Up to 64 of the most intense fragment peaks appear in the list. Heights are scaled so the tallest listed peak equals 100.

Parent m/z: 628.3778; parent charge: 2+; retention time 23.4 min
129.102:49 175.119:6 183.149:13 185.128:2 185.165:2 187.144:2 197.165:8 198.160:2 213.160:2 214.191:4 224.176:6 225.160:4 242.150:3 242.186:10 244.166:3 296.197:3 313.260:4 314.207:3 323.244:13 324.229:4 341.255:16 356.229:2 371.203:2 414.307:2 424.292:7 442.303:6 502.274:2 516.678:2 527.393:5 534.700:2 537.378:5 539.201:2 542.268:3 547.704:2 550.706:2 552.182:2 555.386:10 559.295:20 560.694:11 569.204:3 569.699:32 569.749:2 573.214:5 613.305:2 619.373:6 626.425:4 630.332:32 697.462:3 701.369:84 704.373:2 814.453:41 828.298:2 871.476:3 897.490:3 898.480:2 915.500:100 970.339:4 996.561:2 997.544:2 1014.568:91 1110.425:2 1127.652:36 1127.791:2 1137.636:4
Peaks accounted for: 175.119 = y1, 185.128 = int. IA, 185.165 = int. LV-CO, 213.160 = int. LV, 214.191 = a2, 224.176 = b2-H2O, 225.160 = b2-NH3, 242.186 = b2, 296.197 = int. LVT-H2O, 313.260 = a3, 314.207 = int. LVT, 323.244 = b3-H2O, 324.229 = b3-NH3, 341.255 = b3, 371.203 = y3-NH3, 414.307 = a4, 424.292 = b4-H2O, 442.303 = b4, 502.274 = y4, 527.393 = a5, 537.378 = b5-H2O, 542.268 = y5-NH3, 555.386 = b5, 559.295 = y5, 613.305 = y6-NH3, 619.373 = prec-H2O 2+, 626.425 = b6, 630.332 = y6, 697.462 = b7, 701.369 = y7, 814.453 = y8, 897.490 = y9-H2O, 898.480 = y9-NH3, 915.500 = y9, 996.561 = y10-H2O, 997.544 = y10-NH3, 1014.568 = y10, 1127.652 = y11
Candidates, best first: {"KLVTIAAGNNVR": "confident"}
Modified residues: none | Elemental formula: C54H98N18O16 | Monoisotopic mass: 1254.7408 Da | Mass error: +0.2 ppm | Share of listed intensity explained: 77% | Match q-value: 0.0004 | Source protein: Chitinase ChiA (chiA, A5FB63) | Location: 207-218 | Measured neutral mass: 1254.741 Da | Order not fixed by the main ion series: N9-V11

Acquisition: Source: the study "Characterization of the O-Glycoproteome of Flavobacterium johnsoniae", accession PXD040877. The sample under study is from Flavobacterium johnsoniae UW101. Sample details: strain: UW101; extract: SDS-PAGE gel bands, trypsin digest. The digestion used trypsin. Spectra from Orbitrap Fusion Lumos.